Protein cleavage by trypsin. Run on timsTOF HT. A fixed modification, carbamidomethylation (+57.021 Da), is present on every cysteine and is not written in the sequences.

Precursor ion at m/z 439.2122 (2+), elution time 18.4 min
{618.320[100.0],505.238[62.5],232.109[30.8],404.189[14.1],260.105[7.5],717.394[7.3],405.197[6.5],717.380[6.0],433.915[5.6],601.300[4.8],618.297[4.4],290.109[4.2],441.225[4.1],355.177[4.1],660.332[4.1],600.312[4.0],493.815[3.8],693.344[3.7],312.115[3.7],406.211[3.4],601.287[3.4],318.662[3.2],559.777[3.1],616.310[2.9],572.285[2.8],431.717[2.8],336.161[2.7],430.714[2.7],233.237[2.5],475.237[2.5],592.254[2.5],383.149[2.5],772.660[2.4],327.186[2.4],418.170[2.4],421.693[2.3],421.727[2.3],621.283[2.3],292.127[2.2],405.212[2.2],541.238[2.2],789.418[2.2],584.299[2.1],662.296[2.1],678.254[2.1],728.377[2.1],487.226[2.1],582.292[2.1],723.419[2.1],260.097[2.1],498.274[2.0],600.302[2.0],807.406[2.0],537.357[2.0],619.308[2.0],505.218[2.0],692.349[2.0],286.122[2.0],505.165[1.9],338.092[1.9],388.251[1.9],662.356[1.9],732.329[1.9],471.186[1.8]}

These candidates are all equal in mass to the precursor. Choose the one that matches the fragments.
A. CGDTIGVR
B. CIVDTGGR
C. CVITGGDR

CVITGGDR, labeled C.

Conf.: 99%
Ion assignments: {"y4": 404.19, "y5 +T": 505.24, "y6 +I": 618.32, "y7 +V": 717.39, "b2 +CV": 260.11, "y5-H2O": 487.23, "y6-H2O": 600.31, "y6-NH3": 601.30, "b3-H2O": 355.18, "a2": 232.11}